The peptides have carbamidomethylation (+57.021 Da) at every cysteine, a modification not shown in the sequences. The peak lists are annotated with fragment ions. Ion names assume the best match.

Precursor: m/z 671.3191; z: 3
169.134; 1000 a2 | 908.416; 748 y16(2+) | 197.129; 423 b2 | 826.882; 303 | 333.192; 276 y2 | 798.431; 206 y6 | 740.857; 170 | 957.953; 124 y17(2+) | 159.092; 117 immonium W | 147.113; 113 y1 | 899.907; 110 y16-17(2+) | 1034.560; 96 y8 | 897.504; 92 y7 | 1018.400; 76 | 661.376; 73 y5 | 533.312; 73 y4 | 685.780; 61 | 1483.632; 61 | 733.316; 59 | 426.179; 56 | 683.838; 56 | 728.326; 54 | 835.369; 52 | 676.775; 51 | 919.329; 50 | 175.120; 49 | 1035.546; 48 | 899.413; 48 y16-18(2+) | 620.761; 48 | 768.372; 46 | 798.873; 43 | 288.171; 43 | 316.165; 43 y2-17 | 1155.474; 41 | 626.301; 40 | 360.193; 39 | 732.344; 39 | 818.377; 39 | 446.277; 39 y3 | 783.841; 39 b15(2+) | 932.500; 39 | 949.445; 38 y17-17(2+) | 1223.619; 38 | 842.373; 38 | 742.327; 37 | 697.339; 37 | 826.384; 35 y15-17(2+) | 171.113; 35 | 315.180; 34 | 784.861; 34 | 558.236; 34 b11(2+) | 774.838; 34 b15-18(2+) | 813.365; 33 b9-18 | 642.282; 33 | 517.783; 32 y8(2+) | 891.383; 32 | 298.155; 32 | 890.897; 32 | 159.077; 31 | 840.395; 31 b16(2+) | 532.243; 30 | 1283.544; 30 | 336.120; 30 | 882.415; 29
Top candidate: PVFGDNGSGM(+15.99)HVHQSIWK [uncertain, 55%]; or P(+15.99)VFGDNGSGMHVHQSIWK [uncertain, 40%]
Protein: Glutamine synthetase (glnA, A0A3G8M7X7) | Protein positions: 260-277

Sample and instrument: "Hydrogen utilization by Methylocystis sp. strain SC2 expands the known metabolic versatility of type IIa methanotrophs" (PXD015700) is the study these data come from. The biological source of the sample is Methylocystis hydrogenophila. Experimental condition: strain: SC2; material: cells. Cleaved with trypsin. The measurements were made on Q Exactive.